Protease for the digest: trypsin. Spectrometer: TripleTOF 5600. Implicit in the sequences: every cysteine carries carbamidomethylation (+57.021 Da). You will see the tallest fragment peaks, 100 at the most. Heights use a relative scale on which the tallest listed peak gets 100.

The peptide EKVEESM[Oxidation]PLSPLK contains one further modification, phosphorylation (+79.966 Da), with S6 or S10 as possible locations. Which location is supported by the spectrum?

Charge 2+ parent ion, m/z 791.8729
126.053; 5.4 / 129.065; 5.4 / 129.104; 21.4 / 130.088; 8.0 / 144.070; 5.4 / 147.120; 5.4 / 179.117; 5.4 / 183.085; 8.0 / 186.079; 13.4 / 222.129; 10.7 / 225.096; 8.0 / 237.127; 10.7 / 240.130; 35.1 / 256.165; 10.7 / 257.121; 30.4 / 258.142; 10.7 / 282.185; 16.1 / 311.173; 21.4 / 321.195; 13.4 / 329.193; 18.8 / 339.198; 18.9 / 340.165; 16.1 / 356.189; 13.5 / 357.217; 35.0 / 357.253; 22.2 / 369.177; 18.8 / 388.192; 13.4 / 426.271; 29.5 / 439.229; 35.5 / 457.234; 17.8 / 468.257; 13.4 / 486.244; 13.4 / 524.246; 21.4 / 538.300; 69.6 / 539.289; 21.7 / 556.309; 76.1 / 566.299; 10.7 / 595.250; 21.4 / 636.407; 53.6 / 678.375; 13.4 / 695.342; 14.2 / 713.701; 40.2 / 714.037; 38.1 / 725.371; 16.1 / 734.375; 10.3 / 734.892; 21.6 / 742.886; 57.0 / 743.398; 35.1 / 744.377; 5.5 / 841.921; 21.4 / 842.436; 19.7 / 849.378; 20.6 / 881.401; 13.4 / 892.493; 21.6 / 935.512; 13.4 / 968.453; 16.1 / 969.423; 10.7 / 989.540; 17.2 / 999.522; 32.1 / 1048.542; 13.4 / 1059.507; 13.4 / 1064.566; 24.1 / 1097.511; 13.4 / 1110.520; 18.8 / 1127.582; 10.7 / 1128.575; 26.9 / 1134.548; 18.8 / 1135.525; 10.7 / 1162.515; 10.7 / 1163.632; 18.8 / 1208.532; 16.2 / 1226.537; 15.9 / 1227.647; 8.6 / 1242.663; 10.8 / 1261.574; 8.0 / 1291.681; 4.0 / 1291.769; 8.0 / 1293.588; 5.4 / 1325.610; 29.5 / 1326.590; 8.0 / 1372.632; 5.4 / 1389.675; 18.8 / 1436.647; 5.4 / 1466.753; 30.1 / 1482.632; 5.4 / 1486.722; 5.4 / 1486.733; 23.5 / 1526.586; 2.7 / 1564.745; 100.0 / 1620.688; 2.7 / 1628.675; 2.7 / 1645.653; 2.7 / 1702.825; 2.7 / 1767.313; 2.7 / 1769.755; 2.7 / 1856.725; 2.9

The modification must be on S10, not on S6, to fit y4+ at 524.246, b7+ at 849.378 and b9+ at 1059.507. site: S10 | peptide: EKVEESM[Oxidation]PLS[Phospho]PLK.

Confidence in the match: 0.99
Marked peaks: 357.253: y3+, 524.246: y4+, 734.375: y6+, 968.453: y8+, 1097.511: y9+, 1226.537: y10+, 1325.610: y11+, 258.142: b2+, 357.217: b3+, 849.378: b7+, 1059.507: b9+, 1436.647: b12+, 129.104: y1-H2O+, 130.088: y1-NH3+, 426.271: y4-H3PO4+, 636.407: y6-H3PO4+, 999.522: y9-H3PO4+, 1128.575: y10-H3PO4+, 1208.532: y10-H2O+, 1227.647: y11-H3PO4+, 678.375: y12-H3PO4++, 240.130: b2-H2O+, 339.198: b3-H2O+, 742.886: prec-H3PO4++